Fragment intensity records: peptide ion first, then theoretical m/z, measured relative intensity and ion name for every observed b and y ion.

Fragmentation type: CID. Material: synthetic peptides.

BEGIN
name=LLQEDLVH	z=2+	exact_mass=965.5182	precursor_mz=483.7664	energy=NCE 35
  m/z (Th)  intensity        ion
   156.077        600         y1
   227.175       3601         b2
   242.132        200     y4(2+)
   255.145        900         y2
   355.234       1400         b3
   368.229        600         y3
   370.682       6299     y6(2+)
   427.224       2000     y7(2+)
   599.304        300         b5
   612.299       3899         y5
   712.388        100         b6
   740.357      10000         y6
   811.456        300         b7
   853.441        500         y7
END

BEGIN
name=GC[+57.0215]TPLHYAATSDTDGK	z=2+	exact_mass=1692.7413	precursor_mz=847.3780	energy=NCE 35
  m/z (Th)  intensity        ion
   319.107        500         b3
   397.680        200     y8(2+)
   420.209       1899         y4
   433.199        500     y9(2+)
   529.244        500         b5
   535.236       1400         y5
   583.260       3701    y11(2+)
   622.268       2100         y6
   639.802        800    y12(2+)
   666.303       2700         b6
   688.301       9199    b13(2+)
   723.316       2300         y7
   738.852       3201    y14(2+)
   745.814        400    b14(2+)
   774.325        200    b15(2+)
   794.353       3799         y8
   818.867        100    y15(2+)
   829.366      10000         b7
   865.390       5698         y9
   900.403       2300         b8
   971.440       2700         b9
  1028.453       8701        y10
  1072.488       1100        b10
  1159.520        600        b11
  1165.512       5200        y11
  1274.547       3501        b12
  1278.596        500        y12
  1375.649       4399        y13
  1476.697        600        y14
  1490.622       4700        b14
  1547.643        400        b15
END

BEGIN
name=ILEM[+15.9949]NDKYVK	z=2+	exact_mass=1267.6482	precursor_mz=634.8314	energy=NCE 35
  m/z (Th)  intensity        ion
   227.175       1600         b2
   246.181        900         y2
   356.218        800         b3
   383.708        100     y6(2+)
   409.245       2300         y3
   457.226       1700     y7(2+)
   503.253       1300         b4
   512.244       5400     b8(2+)
   521.747       9102     y8(2+)
   537.340       5601         y4
   561.779        600     b9(2+)
   578.289      10000     y9(2+)
   617.296       2100         b5
   652.366        900         y5
   732.323       3101         b6
   766.409       2100         y6
   860.418       1500         b7
   913.445       2900         y7
  1023.482       2100         b8
  1042.487       5400         y8
  1122.550       5200         b9
  1155.571        300         y9
END

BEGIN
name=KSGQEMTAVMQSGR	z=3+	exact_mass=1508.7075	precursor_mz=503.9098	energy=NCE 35
  m/z (Th)  intensity        ion
   175.119        300         y1
   201.111        100     b4(2+)
   224.119        500     y4(2+)
   232.140       1400         y2
   273.156        200         b3
   289.639       3799     y5(2+)
   319.172       4600         y3
   331.152        200     b6(2+)
   339.174       3101     y6(2+)
   374.692        900     y7(2+)
   381.676        600     b7(2+)
   401.214        400         b4
   417.195       2200     b8(2+)
   425.216        600     y8(2+)
   447.231       8599         y4
   466.729       6099     b9(2+)
   490.736        200     y9(2+)
   530.257        500         b5
   532.249       6802    b10(2+)
   555.258        200    y10(2+)
   578.271      10000         y5
   596.278       4900    b11(2+)
   619.287        200    y11(2+)
   639.794       3899    b12(2+)
   647.798        600    y12(2+)
   661.297       1300         b6
   668.305        400    b13(2+)
   677.340       2700         y6
   691.314        400    y13(2+)
   748.377        700         y7
   762.345        900         b7
   833.382       2800         b8
   849.425        400         y8
   932.451       2700         b9
  1063.491        300        b10
END

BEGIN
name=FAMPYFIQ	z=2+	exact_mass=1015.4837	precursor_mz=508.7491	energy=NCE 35
  m/z (Th)  intensity        ion
   147.076       1277         y1
   219.113       1064         b2
   260.160       7236         y2
   350.153       2979         b3
   407.229       1915         y3
   447.206        851         b4
   610.269       2128         b5
   667.345       7446         y5
   757.338      10000         b6
   798.385        638         y6
   869.423       2340         y7
   870.422       5747         b7
END

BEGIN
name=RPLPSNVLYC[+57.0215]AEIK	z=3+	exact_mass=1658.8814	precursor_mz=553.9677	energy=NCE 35
  m/z (Th)  intensity        ion
   254.161        400         b2
   260.197        400         y2
   310.657        300     y5(2+)
   333.190        200     b6(2+)
   367.245        300         b3
   382.724       6899     b7(2+)
   389.239       1000         y3
   392.189       2400     y6(2+)
   439.266       8301     b8(2+)
   448.731       3999     y7(2+)
   460.277        900         y4
   464.298        300         b4
   498.265       1000     y8(2+)
   520.798       5298     b9(2+)
   598.803        300    y10(2+)
   600.813       1400    b10(2+)
   620.307       2800         y5
   636.332       1899    b11(2+)
   647.329        500    y11(2+)
   665.373       2800         b6
   700.853       2200    b12(2+)
   703.871       1801    y12(2+)
   757.395       5298    b13(2+)
   764.441       5200         b7
   783.371      10000         y6
   877.525       1200         b8
   896.455       4399         y7
END

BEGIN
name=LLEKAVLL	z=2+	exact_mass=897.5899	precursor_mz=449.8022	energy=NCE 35
  m/z (Th)  intensity        ion
   132.102       1000         y1
   227.175       3401         b2
   242.660        100     b4(2+)
   245.186       2100         y2
   327.713        100     b6(2+)
   336.718        200     y6(2+)
   344.254        200         y3
   356.218        400         b3
   384.255       2400     b7(2+)
   393.260        500     y7(2+)
   415.292        200         y4
   484.313        200         b4
   543.386       1000         y5
   555.350        300         b5
   654.419       3601         b6
   672.429      10000         y6
   767.503       8101         b7
   785.513        800         y7
END

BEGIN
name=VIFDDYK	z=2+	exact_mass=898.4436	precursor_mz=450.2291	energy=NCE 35
  m/z (Th)  intensity        ion
   213.160       2400         b2
   310.176        800         y2
   360.228        100         b3
   540.230        300         y4
   590.282        800         b5
   687.298      10000         y5
   800.383        300         y6
END